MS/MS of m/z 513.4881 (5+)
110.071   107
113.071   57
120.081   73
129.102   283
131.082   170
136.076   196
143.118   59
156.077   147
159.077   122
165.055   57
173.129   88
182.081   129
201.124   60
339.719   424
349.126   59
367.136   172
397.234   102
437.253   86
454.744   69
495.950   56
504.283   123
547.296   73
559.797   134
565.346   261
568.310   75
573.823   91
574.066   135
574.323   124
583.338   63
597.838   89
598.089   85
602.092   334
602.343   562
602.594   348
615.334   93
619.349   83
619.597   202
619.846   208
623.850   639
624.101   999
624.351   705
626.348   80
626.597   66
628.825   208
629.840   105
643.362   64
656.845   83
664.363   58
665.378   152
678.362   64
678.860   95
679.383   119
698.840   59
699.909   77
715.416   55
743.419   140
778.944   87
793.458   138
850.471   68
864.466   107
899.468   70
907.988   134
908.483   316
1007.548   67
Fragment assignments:
* 182.081 = y1 +Y
* 437.253 = y3 +RV
* 565.346 = y4 +K
* 339.719 = y5^2 +I
* 793.458 = y6 +D
* 397.234 = y6^2
* 908.483 = y7 +D
* 454.744 = y7^2
* 1007.548 = y8 +V
* 504.283 = y8^2
* 568.310 = y9^2 +Q
* 159.077 = b2 +AS
* 665.378 = b12^2
* 778.944 = b14^2 +VQ
* 559.797 = y9-NH3^2
* 131.082 = a2
* 136.076 = imm. Y
Sequence: ASLVCRKRKGTEVQVDDIKRVY, 0.90
PTMs: none
Theoretical neutral mass: 2562.4064 Da
Explained intensity: 26%
Backbone bonds with an ion: 10 of 21
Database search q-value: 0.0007
From protein: RuvB-like 2 (RUVBL2, Q9Y230)
Residues: 409-430
Observed mass: 2562.404 Da

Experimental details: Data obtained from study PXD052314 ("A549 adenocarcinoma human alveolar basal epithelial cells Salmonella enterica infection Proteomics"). The study's record names Escherichia coli and Homo sapiens. Sample conditions: strain: A549; material: cells. Digestion protocol: none (no protease). Spectra were recorded on Orbitrap Exploris 480 using HCD fragmentation.